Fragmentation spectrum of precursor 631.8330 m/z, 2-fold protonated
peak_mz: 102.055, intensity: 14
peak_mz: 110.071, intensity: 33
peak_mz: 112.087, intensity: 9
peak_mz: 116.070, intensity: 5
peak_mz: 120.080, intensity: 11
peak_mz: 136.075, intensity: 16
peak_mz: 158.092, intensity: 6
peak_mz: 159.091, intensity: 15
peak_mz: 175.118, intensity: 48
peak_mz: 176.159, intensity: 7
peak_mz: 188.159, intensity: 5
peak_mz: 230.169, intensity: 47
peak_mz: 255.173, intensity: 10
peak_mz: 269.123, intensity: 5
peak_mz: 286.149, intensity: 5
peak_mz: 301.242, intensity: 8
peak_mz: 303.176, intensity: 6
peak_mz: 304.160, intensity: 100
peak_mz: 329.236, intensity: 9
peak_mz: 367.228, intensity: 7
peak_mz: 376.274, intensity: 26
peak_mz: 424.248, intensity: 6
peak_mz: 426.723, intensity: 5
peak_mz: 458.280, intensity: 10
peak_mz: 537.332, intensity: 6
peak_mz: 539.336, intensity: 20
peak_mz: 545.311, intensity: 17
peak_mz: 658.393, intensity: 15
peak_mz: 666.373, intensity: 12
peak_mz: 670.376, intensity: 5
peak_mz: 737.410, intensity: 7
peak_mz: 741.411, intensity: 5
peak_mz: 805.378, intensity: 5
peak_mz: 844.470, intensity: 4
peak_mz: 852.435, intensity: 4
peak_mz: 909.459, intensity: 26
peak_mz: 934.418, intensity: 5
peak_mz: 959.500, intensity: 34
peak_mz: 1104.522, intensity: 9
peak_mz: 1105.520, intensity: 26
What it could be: {"(+229.16)-VESIWDER": "almost certain"}
Precursor mass error: +0.7 ppm
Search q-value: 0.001
From protein: dolichyl-phosphate-mannose--protein mannosyltransferase (NEMVEDRAFT_v1g10843, A7S8L8)
Location: 327-334
Species: Nematostella vectensis
Order taken from the database: none
Assigned peaks:
- 102.055: E immonium
- 112.087: R-NH3 immonium
- 158.092: y1-NH3
- 159.091: W immonium
- 175.118: y1
- 230.169: tag ion
- 286.149: y2-H2O
- 301.242: a1
- 304.160: y2
- 329.236: b1
- 458.280: b2
- 545.311: b3
- 658.393: b4
- 805.378: y6
- 844.470: b5
- 934.418: y7
- 959.500: b6

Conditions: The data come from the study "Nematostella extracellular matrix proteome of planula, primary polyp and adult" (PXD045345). The origin of the sample is Nematostella vectensis. Digestion protease: trypsin. Spectra were acquired on Q Exactive.